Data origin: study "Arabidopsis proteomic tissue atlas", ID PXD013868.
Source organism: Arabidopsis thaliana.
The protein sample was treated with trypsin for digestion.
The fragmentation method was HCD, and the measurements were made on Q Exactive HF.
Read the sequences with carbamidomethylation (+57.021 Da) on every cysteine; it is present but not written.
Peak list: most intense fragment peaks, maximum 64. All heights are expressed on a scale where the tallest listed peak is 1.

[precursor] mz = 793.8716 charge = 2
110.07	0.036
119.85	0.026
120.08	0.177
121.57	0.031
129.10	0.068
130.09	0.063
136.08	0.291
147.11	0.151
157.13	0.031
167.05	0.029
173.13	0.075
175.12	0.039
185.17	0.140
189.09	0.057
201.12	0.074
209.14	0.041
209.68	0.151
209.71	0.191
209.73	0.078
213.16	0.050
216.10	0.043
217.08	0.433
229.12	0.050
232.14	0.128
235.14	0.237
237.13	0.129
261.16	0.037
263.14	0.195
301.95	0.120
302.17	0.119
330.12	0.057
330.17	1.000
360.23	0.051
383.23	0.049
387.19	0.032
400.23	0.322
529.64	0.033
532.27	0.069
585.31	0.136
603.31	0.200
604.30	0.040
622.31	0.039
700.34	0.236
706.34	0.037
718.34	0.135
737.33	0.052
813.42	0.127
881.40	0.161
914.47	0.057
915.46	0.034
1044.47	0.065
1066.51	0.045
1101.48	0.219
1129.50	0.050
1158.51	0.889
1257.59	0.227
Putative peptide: TDLVGGYYDAGDNVK (almost certain, 99%)
Mods: none; Chemical formula: C69H103N17O26; Calculated mass: 1585.7260 Da; Share of listed intensity explained: 59%; Bonds covered: 11 of 14; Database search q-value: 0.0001; Measured neutral mass: 1585.729 Da; Order taken from the database: T1-D2, G11-D12, N13-V14
Marked peaks: y1-H2O at 129.10, y1-NH3 at 130.09, imm Y at 136.08, y1 at 147.11, internal LV-CO at 185.17, a2 at 189.09, internal DL-CO at 201.12, internal LV at 213.16, b2 at 217.08, internal DL at 229.12, a3 at 302.17, b3 at 330.17, y3 at 360.23, y5 at 532.27, y6 at 603.31, b7 at 706.34, y7 at 718.34, y8 at 881.40, y9 at 1044.47, y10 at 1101.48, y11 at 1158.51, y12 at 1257.59